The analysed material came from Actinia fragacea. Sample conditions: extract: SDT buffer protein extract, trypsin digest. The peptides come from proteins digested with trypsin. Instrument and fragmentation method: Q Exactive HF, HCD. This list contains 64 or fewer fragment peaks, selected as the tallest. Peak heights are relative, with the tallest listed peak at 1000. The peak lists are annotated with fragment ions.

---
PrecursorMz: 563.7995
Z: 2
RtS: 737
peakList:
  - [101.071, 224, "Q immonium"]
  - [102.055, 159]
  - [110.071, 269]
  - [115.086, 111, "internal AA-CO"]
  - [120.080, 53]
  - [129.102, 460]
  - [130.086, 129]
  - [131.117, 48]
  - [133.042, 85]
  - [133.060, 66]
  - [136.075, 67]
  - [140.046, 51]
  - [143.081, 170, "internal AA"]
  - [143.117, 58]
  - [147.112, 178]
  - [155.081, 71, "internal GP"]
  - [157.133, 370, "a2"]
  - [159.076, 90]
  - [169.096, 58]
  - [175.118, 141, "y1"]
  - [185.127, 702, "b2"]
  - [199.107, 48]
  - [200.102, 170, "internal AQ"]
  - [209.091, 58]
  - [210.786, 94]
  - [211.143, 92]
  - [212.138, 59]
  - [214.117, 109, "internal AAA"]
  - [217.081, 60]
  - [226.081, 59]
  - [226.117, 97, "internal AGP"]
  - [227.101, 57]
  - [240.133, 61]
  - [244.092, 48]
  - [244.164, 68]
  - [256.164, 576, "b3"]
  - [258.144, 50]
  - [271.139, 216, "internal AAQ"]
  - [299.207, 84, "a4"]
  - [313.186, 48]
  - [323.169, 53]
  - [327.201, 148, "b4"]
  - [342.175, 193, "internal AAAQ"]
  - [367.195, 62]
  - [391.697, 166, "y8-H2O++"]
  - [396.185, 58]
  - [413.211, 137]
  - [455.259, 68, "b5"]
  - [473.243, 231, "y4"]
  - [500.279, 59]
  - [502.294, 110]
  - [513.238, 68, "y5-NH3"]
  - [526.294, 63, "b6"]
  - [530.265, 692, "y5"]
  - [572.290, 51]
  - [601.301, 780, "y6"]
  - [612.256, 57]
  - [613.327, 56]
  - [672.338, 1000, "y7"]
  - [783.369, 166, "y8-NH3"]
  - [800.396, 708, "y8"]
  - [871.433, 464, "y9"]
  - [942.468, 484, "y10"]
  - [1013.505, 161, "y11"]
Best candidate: IAAAQAAGPSNR 99%
Precursor mass error: -4.1 ppm
Matched intensity: 72%
Bond coverage: 9 of 11
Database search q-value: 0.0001
Observed mass: 1125.584 Da
Termini: one end was not made by the enzyme
Order taken from the database: P9-N11